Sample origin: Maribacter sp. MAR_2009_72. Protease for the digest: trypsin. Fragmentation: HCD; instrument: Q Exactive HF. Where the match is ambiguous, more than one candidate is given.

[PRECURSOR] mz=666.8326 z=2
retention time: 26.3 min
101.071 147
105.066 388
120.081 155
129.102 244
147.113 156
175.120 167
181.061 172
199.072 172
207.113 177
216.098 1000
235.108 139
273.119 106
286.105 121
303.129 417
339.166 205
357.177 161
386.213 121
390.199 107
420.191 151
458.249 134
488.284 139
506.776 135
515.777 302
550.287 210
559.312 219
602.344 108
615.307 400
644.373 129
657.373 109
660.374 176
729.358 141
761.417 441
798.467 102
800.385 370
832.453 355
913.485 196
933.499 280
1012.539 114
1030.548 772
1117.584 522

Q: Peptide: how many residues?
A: The peptide is 12 residues long.

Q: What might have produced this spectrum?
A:
1. FSGQIANPQNEK | 0.99

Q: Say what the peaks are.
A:
147.113,y1
390.199,y3
615.307,y5
729.358,y6
800.385,y7
913.485,y8
235.108,b2
420.191,b4
129.102,y1-H2O
207.113,a2
273.119,internal SGQ
101.071,Imm-Q
120.081,Imm-F

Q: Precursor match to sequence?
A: The error is +2.8 ppm, given a calculated m/z of 666.8308.

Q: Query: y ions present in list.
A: y1, y3, y5, y6, y7 and y8.

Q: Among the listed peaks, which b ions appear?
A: b2 and b4.

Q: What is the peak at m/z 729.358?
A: m/z 729.358 is due to y6, that is, the last 6 residues (NPQNEK), charge 1+.